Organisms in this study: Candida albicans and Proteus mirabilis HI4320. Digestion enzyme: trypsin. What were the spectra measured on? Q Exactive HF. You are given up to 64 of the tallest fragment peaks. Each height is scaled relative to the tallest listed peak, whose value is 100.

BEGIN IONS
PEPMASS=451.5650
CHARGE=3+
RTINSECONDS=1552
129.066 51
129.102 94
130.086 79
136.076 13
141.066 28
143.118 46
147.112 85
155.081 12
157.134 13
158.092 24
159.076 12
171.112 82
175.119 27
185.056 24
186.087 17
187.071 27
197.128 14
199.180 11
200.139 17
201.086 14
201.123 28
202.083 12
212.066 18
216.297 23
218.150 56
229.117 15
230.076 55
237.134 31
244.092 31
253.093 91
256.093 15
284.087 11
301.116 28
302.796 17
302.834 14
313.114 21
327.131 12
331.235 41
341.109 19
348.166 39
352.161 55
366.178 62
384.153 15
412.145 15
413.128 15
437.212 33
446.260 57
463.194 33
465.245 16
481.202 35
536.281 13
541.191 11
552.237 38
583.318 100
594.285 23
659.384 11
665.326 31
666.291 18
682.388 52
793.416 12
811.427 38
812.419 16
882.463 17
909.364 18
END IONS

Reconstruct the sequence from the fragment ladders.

The uncharged mass of the precursor at m/z 451.5650 (3+) is 1351.673 Da.

y ladder from the C-terminus, baseline water + proton = 19.018:
y1 147.112: +128.094 = K
y2 218.150: +71.038 = A
y3 331.235: +113.085 = L/I
y4 446.260: +115.025 = D
y5 583.318: +137.058 = H
y6 682.388: +99.070 = V
y7 811.427: +129.039 = E
y8 882.463: +71.036 = A
Beyond the last y ion, up to the whole peptide (MH+): 470.22 = a gap that this step does not resolve

So far the sequence reads [470.22 Da]AEVHDLAK, with masses in place of the unread parts. Leu and Ile weigh the same, so both are written L.

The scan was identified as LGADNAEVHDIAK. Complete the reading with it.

Gap 470.22 -> LGADN (470.213)
Calculated mass 1351.673 Da; observed 1351.673 Da.

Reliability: very strong, 99%
Marked peaks: 129.102 [y1-H2O]; 130.086 [y1-NH3]; 143.118 [a2]; 147.112 [y1]; 171.112 [b2]; 200.139 [y2-H2O]; 201.123 [y2-NH3]; 218.150 [y2]; 244.092 [int GAD]; 301.116 [int ADN]; 331.235 [y3]; 348.166 [int EVH-H2O]; 352.161 [int VHD]; 366.178 [int EVH]; 437.212 [int AEVH]; 446.260 [y4]; 465.245 [int VHDI]; 481.202 [int EVHD]; 583.318 [y5]; 682.388 [y6]; 793.416 [y7-H2O]; 811.427 [y7]; 882.463 [y8]